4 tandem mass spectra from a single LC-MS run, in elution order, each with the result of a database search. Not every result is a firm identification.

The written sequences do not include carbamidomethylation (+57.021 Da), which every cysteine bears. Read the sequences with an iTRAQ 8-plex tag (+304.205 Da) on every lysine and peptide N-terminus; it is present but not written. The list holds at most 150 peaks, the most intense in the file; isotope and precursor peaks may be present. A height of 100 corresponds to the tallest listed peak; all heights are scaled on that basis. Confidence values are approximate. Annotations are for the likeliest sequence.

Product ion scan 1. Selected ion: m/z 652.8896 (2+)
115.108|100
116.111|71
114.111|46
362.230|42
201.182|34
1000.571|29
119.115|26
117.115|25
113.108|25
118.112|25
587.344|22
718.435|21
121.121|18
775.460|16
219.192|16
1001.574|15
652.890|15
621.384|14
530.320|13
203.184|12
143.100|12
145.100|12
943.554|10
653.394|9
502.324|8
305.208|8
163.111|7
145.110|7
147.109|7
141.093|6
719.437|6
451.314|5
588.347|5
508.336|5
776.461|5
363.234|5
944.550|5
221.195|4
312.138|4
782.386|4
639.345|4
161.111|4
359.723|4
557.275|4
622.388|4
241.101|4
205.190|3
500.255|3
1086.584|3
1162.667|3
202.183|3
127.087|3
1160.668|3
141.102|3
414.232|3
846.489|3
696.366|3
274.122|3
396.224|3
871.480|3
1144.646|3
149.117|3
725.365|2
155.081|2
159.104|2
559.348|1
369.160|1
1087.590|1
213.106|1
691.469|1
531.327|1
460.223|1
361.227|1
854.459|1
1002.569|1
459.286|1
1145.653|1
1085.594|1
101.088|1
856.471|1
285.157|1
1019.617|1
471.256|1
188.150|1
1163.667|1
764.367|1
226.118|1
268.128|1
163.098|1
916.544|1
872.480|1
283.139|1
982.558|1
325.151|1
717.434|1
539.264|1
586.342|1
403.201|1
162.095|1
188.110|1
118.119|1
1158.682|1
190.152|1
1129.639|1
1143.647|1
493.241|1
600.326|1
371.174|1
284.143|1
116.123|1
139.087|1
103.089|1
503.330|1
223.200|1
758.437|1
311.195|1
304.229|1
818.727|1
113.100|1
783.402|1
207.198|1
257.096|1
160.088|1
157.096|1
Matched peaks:
113.108,reporter ion
114.111,reporter ion
115.108,reporter ion
116.111,reporter ion
117.115,reporter ion
118.112,reporter ion
118.119,reporter ion
119.115,reporter ion
121.121,reporter ion
226.118,int. PAG
268.128,int. GPP[Oxidation]
305.208,whole tag
325.151,int. GPP[Oxidation]G
359.723,y4++
362.230,b1
363.234,b1 isotope
451.314,y1
459.286,b2
493.241,int. PAGPP[Oxidation]G
502.324,a3
503.330,a3 isotope
508.336,y2
530.320,b3
531.327,b3 isotope
559.348,a4
587.344,b4
588.347,b4 isotope
621.384,y3
622.388,y3 isotope
652.890,prec++
653.394,prec++ isotope
718.435,y4
719.437,y4 isotope
758.437,y5-NH3
775.460,y5
776.461,y5 isotope
846.489,y6
854.459,b7
943.554,y7
944.550,y7 isotope
Matches:
1. GPAGPP[Oxidation]GK (0.75)
Measured neutral mass: 1303.765 Da

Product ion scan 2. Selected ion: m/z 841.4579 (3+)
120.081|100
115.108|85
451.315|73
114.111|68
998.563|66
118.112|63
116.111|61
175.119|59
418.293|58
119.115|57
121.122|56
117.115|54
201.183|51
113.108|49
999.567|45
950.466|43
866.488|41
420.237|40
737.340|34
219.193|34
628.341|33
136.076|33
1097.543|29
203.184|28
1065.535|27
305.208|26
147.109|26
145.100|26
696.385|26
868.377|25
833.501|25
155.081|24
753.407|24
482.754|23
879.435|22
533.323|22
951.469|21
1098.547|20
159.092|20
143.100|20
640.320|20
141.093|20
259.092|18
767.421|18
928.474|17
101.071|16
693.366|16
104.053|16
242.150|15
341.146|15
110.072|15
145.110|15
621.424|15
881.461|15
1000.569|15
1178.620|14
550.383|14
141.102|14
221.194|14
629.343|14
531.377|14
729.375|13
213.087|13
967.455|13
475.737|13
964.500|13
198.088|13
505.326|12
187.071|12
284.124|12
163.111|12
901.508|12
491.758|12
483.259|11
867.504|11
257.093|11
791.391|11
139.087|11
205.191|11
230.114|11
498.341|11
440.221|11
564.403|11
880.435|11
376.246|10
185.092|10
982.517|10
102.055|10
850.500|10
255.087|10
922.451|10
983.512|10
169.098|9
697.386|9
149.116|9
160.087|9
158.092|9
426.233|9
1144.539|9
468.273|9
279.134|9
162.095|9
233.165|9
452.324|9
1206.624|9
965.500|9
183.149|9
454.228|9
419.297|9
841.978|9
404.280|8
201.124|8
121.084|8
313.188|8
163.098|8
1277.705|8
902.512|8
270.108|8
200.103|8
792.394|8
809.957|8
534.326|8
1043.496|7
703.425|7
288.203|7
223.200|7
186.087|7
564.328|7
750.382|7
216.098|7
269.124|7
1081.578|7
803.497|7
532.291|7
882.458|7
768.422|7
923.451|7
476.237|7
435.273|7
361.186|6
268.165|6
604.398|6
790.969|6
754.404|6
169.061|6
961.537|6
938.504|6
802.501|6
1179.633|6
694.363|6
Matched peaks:
101.071,Imm-Q
102.055,Imm-E
113.108,reporter ion
114.111,reporter ion
115.108,reporter ion
116.111,reporter ion
117.115,reporter ion
118.112,reporter ion
119.115,reporter ion
121.122,reporter ion
158.092,y1-NH3
175.119,y1
288.203,y2
498.341,y4
564.328,b3
693.366,b4
879.435,b6
880.435,b6 isotope
901.508,y9
902.512,y9 isotope
950.466,b7
951.469,b7 isotope
998.563,y10
999.567,y10 isotope
1000.569,y10 2nd isotope
1097.543,b8
1098.547,b8 isotope
Matches:
1. STAEGEAFIQALPGSGTTPLLR as its M+2 isotope (0.90)
Intensity explained: 33%; From protein: Periplakin (PPL, O60437); Measured neutral mass: 2521.352 Da (M+2 peak)

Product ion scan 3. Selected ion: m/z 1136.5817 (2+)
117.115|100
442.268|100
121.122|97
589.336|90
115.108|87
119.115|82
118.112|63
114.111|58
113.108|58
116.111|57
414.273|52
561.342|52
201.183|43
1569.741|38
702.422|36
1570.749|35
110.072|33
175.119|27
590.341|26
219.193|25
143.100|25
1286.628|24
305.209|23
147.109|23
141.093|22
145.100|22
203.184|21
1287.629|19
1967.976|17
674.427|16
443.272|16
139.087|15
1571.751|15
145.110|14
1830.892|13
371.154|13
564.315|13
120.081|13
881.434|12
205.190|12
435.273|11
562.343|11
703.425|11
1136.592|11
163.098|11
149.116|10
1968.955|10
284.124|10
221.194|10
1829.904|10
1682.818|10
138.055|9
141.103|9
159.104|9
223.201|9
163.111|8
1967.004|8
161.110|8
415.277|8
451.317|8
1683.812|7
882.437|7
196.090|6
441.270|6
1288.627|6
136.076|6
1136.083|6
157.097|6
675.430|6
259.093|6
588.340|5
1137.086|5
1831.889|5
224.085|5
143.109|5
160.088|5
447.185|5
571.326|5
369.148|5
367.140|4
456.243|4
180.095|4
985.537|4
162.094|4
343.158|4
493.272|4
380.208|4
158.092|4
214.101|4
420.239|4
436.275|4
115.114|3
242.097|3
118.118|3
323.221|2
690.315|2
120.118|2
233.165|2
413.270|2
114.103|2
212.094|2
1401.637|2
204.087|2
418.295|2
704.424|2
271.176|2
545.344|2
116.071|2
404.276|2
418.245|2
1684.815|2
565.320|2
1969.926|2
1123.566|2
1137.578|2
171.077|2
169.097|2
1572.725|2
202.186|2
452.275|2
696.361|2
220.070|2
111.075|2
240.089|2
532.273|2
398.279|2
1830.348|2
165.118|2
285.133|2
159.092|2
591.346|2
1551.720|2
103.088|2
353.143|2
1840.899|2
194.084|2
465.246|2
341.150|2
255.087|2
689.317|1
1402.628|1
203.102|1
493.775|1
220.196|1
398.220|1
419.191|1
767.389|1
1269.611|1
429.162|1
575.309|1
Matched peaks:
110.072,Imm-H
111.075,Imm-H isotope
113.108,reporter ion
114.103,reporter ion
114.111,reporter ion
115.108,reporter ion
115.114,reporter ion
116.111,reporter ion
117.115,reporter ion
118.112,reporter ion
118.118,reporter ion
119.115,reporter ion
120.118,reporter ion
121.122,reporter ion
136.076,Imm-Y
141.103,int. PA-CO
158.092,y1-NH3
169.097,int. PA
175.119,y1
259.093,int. EE
271.176,y2-NH3
284.124,int. PAD
414.273,a1
415.277,a1 isotope
418.245,y3-NH3
435.273,y3
436.275,y3 isotope
442.268,b1
443.272,b1 isotope
447.185,int. PADY
561.342,a2
562.343,a2 isotope
564.315,y4
565.320,y4 isotope
571.326,b2-H2O
589.336,b2
590.341,b2 isotope
591.346,b2 2nd isotope
674.427,a3
675.430,a3 isotope
689.317,int. PADYLE
690.315,int. PADYLE isotope
702.422,b3
703.425,b3 isotope
704.424,b3 2nd isotope
881.434,y7
882.437,y7 isotope
985.537,b6
1123.566,y9
1136.083,prec++
1136.592,prec++ isotope
1137.086,prec++ 2nd isotope
1137.578,prec++ 3rd isotope
1269.611,y10-NH3
1286.628,y10
1287.629,y10 isotope
1288.627,y10 2nd isotope
1401.637,y11
1551.720,y13-H2O
1569.741,y13
1570.749,y13 isotope
1571.751,y13 2nd isotope
1682.818,y14
1683.812,y14 isotope
1684.815,y14 2nd isotope
1829.904,y15
1830.892,y15 isotope
1831.889,y15 2nd isotope
Matches:
1. HFIPADYLESTEEFIR as its M+1 isotope (0.99)
Intensity explained: 73%; From protein: Sorbin and SH3 domain-containing protein 1 (SORBS1, Q9BX66); Measured neutral mass: 2271.149 Da (M+1 peak)

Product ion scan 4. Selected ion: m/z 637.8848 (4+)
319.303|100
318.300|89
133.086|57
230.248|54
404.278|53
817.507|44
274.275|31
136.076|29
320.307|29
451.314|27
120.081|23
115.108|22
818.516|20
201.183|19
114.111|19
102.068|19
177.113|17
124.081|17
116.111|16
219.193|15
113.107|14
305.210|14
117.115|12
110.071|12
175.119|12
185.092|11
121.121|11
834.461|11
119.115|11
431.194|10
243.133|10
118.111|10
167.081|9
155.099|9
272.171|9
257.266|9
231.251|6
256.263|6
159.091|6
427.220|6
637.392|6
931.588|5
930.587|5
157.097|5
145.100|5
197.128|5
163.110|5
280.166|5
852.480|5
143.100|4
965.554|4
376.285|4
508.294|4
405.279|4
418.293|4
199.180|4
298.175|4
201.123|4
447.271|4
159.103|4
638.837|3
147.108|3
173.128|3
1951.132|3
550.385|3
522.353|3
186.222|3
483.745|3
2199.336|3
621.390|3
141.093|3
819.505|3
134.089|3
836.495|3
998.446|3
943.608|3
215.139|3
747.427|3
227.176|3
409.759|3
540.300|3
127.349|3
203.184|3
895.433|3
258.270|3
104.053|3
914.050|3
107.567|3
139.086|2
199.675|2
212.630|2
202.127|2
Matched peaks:
110.071,Imm-H
113.107,reporter ion
114.111,reporter ion
115.108,reporter ion
116.111,reporter ion
117.115,reporter ion
118.111,reporter ion
119.115,reporter ion
121.121,reporter ion
136.076,Imm-Y
175.119,y1
272.171,y2
280.166,int. LPS-H2O
298.175,int. LPS
305.210,whole tag
376.285,a1
404.278,b1
405.279,b1 isotope
427.220,int. PSLE
447.271,int. PVLH
508.294,y4
540.300,int. PSLEL
621.390,y5
817.507,y7
818.516,y7 isotope
834.461,b5-H2O
852.480,b5
930.587,y8
931.588,y8 isotope
965.554,b6
Matches:
1. VPSYTLILPSLELPVLHVPR as its M+1 isotope (0.90)
Intensity explained: 35%; From protein: Apolipoprotein B-100 (APOB, P04114); Measured neutral mass: 2547.510 Da (M+1 peak)

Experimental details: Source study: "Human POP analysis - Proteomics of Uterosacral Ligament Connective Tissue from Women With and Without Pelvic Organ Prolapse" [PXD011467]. The sample was sourced from Homo sapiens. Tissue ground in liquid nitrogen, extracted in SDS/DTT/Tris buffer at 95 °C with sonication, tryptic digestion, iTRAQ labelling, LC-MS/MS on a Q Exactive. The sample: material: uterosacral ligament connective tissue. The enzyme used for digestion was trypsin. Tandem mass spectra were obtained on Q Exactive.